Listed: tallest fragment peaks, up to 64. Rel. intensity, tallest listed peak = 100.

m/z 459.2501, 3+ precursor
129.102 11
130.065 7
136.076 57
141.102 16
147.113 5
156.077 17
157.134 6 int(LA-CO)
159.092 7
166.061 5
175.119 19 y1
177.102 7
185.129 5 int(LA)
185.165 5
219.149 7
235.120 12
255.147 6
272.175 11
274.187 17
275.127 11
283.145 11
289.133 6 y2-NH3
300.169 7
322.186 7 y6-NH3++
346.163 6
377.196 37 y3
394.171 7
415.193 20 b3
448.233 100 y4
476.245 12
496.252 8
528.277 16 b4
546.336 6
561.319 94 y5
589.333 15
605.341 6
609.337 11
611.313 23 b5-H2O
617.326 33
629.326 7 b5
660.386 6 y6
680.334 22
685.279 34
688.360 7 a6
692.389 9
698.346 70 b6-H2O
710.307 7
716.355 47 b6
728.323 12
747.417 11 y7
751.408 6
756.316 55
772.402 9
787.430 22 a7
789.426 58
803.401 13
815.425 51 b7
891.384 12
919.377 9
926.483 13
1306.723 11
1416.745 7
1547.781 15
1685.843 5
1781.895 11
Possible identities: {"REEITSVLAAMR": "99%"}
PTMs: none
Molecular formula: C57H102N18O19S
Theoretical neutral mass: 1374.7289 Da
Mass error: -0.3 ppm
Matched intensity: 47%
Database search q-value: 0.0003
Protein's organism: Nematostella vectensis
Neutral mass: 1374.728 Da
Residues the ladder does not order: R1-E3, A10-M11

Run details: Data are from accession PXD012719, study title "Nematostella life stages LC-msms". Organism: Nematostella vectensis. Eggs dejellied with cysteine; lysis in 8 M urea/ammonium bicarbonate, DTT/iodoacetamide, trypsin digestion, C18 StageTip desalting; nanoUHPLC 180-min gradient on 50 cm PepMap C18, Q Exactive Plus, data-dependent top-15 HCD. Digest: trypsin. Charge deconvolution was applied to those fragments whose charge was readable.